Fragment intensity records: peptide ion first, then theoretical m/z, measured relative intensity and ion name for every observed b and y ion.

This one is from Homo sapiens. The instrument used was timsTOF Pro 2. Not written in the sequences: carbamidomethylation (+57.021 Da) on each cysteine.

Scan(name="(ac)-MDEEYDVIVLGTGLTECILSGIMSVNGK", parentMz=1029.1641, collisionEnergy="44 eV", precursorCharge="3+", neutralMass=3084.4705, mz_array=np.array([418.128, 547.170, 635.318, 825.261, 924.329, 1025.040, 1037.413, 1136.482]), intensity_array=np.array([753, 531, 785, 436, 872, 999, 507, 436]), annotation=["b3", "b4", "y6", "b6", "b7", "y20(2+)", "b8", "b9"])

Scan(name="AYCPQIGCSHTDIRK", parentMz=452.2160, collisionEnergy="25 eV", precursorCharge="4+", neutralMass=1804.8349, mz_array=np.array([395.138, 416.298, 508.751, 537.261, 632.373, 769.432, 856.464, 1073.516]), intensity_array=np.array([311, 821, 999, 688, 389, 943, 644, 278]), annotation=["b3", "y3", "y8(2+)", "y9(2+)", "y5", "y6", "y7", "y9"])

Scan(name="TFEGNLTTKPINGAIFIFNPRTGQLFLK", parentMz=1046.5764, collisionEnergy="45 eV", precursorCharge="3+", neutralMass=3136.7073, mz_array=np.array([549.230, 763.362, 852.951, 909.493, 962.578, 1073.612, 1089.557, 1188.184, 1316.684, 1366.232]), intensity_array=np.array([952, 517, 964, 893, 282, 987, 681, 858, 635, 999]), annotation=["b5", "b7", "b16(2+)", "b17(2+)", "y8", "y19(2+)", "b10", "y21(2+)", "b12", "b25(2+)"])

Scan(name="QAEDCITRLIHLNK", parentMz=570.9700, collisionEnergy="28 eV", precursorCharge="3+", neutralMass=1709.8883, mz_array=np.array([261.156, 369.237, 374.240, 444.173, 447.288, 497.811, 511.299, 554.353, 604.203, 624.383, 634.369, 669.335, 691.882, 725.877, 737.467, 756.404, 782.899, 791.922, 893.568, 1200.604]), intensity_array=np.array([387, 254, 450, 104, 251, 653, 491, 563, 257, 243, 600, 217, 999, 338, 219, 638, 245, 656, 124, 84]), annotation=["y2", "y6(2+)", "y3", "b4", "y7(2+)", "y8(2+)", "y4", "y9(2+)", "b5", "y5", "y10(2+)", "b11(2+)", "y11(2+)", "b12(2+)", "y6", "y12(2+)", "b13(2+)", "y13(2+)", "y7", "b10"])

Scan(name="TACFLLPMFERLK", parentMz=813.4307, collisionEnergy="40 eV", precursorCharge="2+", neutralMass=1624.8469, mz_array=np.array([480.191, 593.275, 692.409, 706.359, 920.502, 1033.586, 1146.670]), intensity_array=np.array([257, 221, 772, 999, 791, 502, 386]), annotation=["b4", "b5", "y5", "b6", "y7", "y8", "y9"])

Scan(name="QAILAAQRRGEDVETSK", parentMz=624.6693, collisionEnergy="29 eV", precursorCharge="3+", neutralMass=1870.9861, mz_array=np.array([234.145, 313.187, 335.193, 504.807, 563.304, 655.352, 819.932, 836.952, 863.448, 872.471]), intensity_array=np.array([395, 625, 604, 999, 849, 978, 593, 358, 411, 123]), annotation=["y2", "b3", "y3", "b9(2+)", "y5", "b12(2+)", "b15(2+)", "y15(2+)", "b16(2+)", "y16(2+)"])

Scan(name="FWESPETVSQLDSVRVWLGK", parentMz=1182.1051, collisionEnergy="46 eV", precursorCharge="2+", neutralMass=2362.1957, mz_array=np.array([944.568, 976.441, 1059.595, 1063.473, 1191.532, 1387.769]), intensity_array=np.array([756, 999, 904, 904, 122, 607]), annotation=["y8", "b8", "y9", "b9", "b10", "y12"])

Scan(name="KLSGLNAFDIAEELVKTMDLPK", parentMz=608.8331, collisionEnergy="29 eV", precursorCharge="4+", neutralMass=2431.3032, mz_array=np.array([342.706, 357.250, 386.240, 499.324, 613.367, 684.404, 687.371, 743.913, 801.426, 831.472, 832.460, 874.961, 931.528, 946.499, 967.501, 1173.655, 1373.734]), intensity_array=np.array([859, 999, 487, 244, 250, 957, 749, 676, 719, 493, 335, 603, 280, 305, 55, 408, 378]), annotation=["b7(2+)", "y3", "b4", "b5", "b6", "b7", "y12(2+)", "y13(2+)", "y14(2+)", "b8", "y7", "y15(2+)", "y8", "b9", "y17(2+)", "y10", "y12"])

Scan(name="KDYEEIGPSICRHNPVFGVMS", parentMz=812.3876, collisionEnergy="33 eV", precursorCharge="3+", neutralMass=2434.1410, mz_array=np.array([237.090, 336.159, 665.278, 736.370, 778.362, 829.401, 850.396, 885.943, 948.457, 1021.991, 1050.502, 1096.517, 1100.036, 1154.030, 1503.719]), intensity_array=np.array([839, 62, 179, 339, 413, 777, 555, 549, 623, 376, 462, 247, 493, 999, 191]), annotation=["y2", "y3", "b5", "y7", "b6", "y15(2+)", "b14(2+)", "y16(2+)", "b16(2+)", "b17(2+)", "b18(2+)", "y19(2+)", "b19(2+)", "y20(2+)", "y13"])

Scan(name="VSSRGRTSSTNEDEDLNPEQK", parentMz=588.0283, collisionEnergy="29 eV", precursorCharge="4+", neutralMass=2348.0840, mz_array=np.array([364.701, 404.214, 501.267, 510.265, 567.286, 615.310, 631.808, 643.363, 689.321, 728.394, 753.843, 811.356, 843.421, 867.898, 924.920, 972.463]), intensity_array=np.array([366, 336, 999, 430, 270, 200, 420, 233, 353, 213, 536, 406, 233, 326, 286, 256]), annotation=["y6(2+)", "y3", "y4", "b10(2+)", "b11(2+)", "y5", "b12(2+)", "b6", "b13(2+)", "y6", "b14(2+)", "b15(2+)", "y7", "b16(2+)", "b17(2+)", "y8"])

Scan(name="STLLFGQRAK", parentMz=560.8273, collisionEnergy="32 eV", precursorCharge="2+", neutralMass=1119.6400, mz_array=np.array([302.171, 374.251, 415.255, 502.310, 559.331, 562.324, 706.399, 819.484, 903.505, 932.568, 974.542]), intensity_array=np.array([171, 141, 251, 219, 611, 458, 999, 645, 187, 328, 179]), annotation=["b3", "y3", "b4", "y4", "y5", "b5", "y6", "y7", "b8", "y8", "b9"])

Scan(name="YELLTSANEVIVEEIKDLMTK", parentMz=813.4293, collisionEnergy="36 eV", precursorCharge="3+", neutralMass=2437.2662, mz_array=np.array([293.113, 379.201, 406.197, 519.281, 603.326, 607.312, 620.329, 735.407, 866.464, 909.979, 960.503, 1017.045, 1073.587, 1106.576, 1120.552, 1138.109, 1205.645, 1417.797]), intensity_array=np.array([999, 135, 724, 432, 685, 359, 449, 460, 517, 634, 982, 488, 309, 298, 337, 634, 471, 449]), annotation=["b2", "y3", "b3", "b4", "y10(2+)", "y5", "b5", "y6", "y15(2+)", "y16(2+)", "y17(2+)", "y18(2+)", "y19(2+)", "y9", "b10", "y20(2+)", "y10", "y12"])